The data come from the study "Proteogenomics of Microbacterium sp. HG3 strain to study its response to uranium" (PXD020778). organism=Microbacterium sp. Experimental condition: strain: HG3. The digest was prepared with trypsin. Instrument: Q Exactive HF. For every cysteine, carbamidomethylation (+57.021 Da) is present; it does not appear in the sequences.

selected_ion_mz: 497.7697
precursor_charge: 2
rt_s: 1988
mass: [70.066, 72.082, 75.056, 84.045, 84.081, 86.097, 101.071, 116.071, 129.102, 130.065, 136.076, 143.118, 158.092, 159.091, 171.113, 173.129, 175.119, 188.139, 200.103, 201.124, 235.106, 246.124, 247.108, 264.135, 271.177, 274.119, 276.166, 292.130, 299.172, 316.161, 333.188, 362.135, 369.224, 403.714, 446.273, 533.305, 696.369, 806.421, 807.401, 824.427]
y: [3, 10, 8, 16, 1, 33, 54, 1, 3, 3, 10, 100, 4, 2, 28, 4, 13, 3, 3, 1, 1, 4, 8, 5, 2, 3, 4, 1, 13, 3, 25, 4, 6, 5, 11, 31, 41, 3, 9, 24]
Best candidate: GIQYSLGTR
Confidence in the match: secure
Modifications: none; Chemical formula: C43H71N13O14; Matched intensity: 87%; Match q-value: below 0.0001; Neutral mass: 993.525 Da; Residues whose order the peaks leave open: G1-I2
Matched peaks:
mz,ion
84.05,immonium Q-NH3
86.10,immonium L/I
101.07,immonium Q
136.08,immonium Y
143.12,a(2)
158.09,y(1)-NH3
171.11,b(2)
173.13,SL-CO internal
175.12,y(1)
201.12,SL internal
264.14,QY-CO internal
271.18,a(3)
276.17,y(2)
292.13,QY internal
299.17,b(3)
316.16,y(3)-NH3
333.19,y(3)
403.71,y(7)-H2O^2+
446.27,y(4)
533.31,y(5)
696.37,y(6)
806.42,y(7)-H2O
807.40,y(7)-NH3
824.43,y(7)